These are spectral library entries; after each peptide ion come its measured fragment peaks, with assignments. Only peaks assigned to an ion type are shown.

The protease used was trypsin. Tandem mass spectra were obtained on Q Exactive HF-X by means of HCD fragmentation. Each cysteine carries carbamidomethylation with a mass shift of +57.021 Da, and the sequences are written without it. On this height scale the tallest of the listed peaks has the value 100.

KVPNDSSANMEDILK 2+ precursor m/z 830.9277
129.104 57 y1-H2O
130.088 8 y1-NH3
147.115 19 y1
228.174 10 b2
260.200 11 y2
327.135 9 PND internal
373.288 7 y3
708.831 10 y13-NH3++
717.342 100 y13++
766.876 9 y14++
1107.550 8 y10
1222.585 12 y11
1288.559 7 b12
1336.629 7 y12
1433.674 28 y13
Estimated confidence: confident

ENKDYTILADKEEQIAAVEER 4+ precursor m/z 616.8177
136.078 18 immonium Y
143.120 46 AV-CO internal
171.115 15 AV internal
175.121 28 y1
201.126 21 VE-CO internal
229.122 17 VE internal
304.165 32 y2
433.210 40 y3
532.280 46 y4
603.318 100 y5
674.355 84 y6
744.382 24 y13++
751.334 17 b6
787.443 16 y7
800.922 20 y14++
839.415 28 b14++
846.412 16 b7-H2O
864.422 18 b7
Estimated confidence: confident

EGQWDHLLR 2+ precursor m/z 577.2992
101.073 36 immonium Q
102.057 9 a1
110.073 9 immonium H
159.094 26 immonium W
169.063 21 b2-H2O
175.121 62 y1
186.090 31 GQ internal
269.680 11 y4++
288.207 39 y2
297.123 36 b3-H2O
315.134 22 b3
401.293 33 y3
411.723 10 y6-NH3++
420.236 21 y6++
475.260 20 y7-H2O++
475.754 33 y7-NH3++
512.777 26 y8++
538.353 74 y4
568.294 100 p-H2O++
653.382 65 y5
735.293 8 b6-H2O
839.464 66 y6
Estimated confidence: confident

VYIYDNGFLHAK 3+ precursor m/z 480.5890
110.073 6 immonium H
120.083 39 immonium F
129.104 10 y1-H2O
130.088 6 y1-NH3
136.078 100 immonium Y
147.115 13 y1
200.142 46 y2-H2O
235.147 36 a2
249.163 33 YI-CO internal
263.142 16 b2
277.157 8 YI internal
355.213 10 y3
532.766 7 y9++
786.436 9 y7
901.461 28 y8
1064.527 16 y9
Estimated confidence: confident